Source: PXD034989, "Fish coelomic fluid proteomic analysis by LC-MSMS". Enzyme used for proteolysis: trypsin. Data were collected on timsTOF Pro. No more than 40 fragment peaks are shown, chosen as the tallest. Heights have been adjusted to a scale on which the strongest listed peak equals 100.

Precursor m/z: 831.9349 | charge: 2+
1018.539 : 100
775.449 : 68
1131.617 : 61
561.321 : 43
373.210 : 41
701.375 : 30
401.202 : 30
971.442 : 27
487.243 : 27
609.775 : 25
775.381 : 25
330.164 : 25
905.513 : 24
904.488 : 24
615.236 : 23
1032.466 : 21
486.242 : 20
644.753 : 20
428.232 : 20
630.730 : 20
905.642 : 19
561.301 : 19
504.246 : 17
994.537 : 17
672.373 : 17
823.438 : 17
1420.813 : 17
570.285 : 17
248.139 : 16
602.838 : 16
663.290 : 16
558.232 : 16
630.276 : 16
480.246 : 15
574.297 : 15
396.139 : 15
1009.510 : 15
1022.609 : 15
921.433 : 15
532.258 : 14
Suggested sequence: LMTDAINETILLC[+57.0215]R
Reliability: strong, 90%
Modifications: carbamidomethylation on C13
Molecular formula: C70H123N19O23S2
Matched intensity: 38%
Bond coverage: 6 of 13
Source protein: Asparagine--tRNA ligase, cytoplasmic (nars1, A0A8C9YDY7)
Protein positions: 472-485
Order not shown by the fragments: M2-A5, T9-I10, L11-R14
Assignments: 561.321 [y4], 775.449 [y6], 904.488 [y7], 1018.539 [y8], 1131.617 [y9], 775.381 [y13 2+], 971.442 [b9-H2O], 401.202 [int(TDAI)]